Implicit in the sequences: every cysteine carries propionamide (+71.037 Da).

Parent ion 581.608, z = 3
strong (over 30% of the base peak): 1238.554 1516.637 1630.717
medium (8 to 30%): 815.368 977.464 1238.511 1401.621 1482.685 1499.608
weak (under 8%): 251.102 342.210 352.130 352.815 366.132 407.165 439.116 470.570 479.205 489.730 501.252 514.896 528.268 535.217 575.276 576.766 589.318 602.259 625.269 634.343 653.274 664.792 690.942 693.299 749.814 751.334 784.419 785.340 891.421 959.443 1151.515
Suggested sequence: ILDYSCSQDRDTQK (prob. 0.90)
PTMs: only the fixed ones
Intensity explained: 52%
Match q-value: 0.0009
Protein: Ubiquitin carboxyl-terminal hydrolase 9X (USP9X, Q93008)
Residues: 535-548
Order not fixed by the main ion series: S7-K14
Ions assigned:
251.102  int(YS)
366.132  int(DYS)
749.814  y12-H2O(2+)
815.368  y13(2+)
959.443  y8-H2O
977.464  y8
1151.515  y9
1238.554  y10
1401.621  y11
1499.608  y12-NH3
1516.637  y12

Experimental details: Organism of origin: Homo sapiens. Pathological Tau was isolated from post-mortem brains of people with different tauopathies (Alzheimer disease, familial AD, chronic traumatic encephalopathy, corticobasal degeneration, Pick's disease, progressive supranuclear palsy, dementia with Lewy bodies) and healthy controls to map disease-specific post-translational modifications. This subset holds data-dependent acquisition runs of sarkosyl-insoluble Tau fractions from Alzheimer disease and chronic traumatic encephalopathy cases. Cleaved with trypsin. Note that the instrument was timsTOF Pro.